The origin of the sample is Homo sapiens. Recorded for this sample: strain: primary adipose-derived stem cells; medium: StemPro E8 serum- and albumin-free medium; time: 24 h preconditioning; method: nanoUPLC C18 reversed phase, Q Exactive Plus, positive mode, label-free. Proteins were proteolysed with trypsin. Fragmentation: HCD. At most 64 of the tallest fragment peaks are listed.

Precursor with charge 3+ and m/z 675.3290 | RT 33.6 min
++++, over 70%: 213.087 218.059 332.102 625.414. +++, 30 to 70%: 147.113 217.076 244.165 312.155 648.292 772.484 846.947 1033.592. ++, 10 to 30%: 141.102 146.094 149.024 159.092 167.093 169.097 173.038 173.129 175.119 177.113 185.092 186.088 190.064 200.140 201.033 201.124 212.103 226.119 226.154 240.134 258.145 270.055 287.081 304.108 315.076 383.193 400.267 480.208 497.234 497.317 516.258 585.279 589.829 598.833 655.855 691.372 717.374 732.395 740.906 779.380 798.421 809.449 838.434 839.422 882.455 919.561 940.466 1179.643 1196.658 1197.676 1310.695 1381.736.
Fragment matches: {"y1": 147.113, "int PD-CO": 185.092, "int AN": 186.088, "a2": 190.064, "int NP": 212.103, "int PD": 213.087, "b2": 218.059, "y2-H2O": 226.154, "y2": 244.165, "a3": 304.108, "int PDV": 312.155, "b3-NH3": 315.076, "b3": 332.102, "int PDVA": 383.193, "int PDVAN": 497.234, "y9++": 598.833, "y5": 625.414, "y10++": 655.855, "y11++": 691.372, "y12-NH3++": 732.395, "y12++": 740.906, "y6": 772.484, "y13++": 798.421, "y14-NH3++": 838.434, "y14++": 846.947, "y8": 1033.592, "y9": 1196.658, "y10": 1310.695, "y11": 1381.736}
Best hit: C[Carbamidomethyl]GNPDVANYNFFPRKPK
How sure: 0.98
Molecular formula: C91H134N26O25S | Precursor mass error: -4.1 ppm | Explained intensity: 62% | Bond coverage: 12 of 16 | Organism: Homo sapiens | Measured neutral mass: 2022.965 Da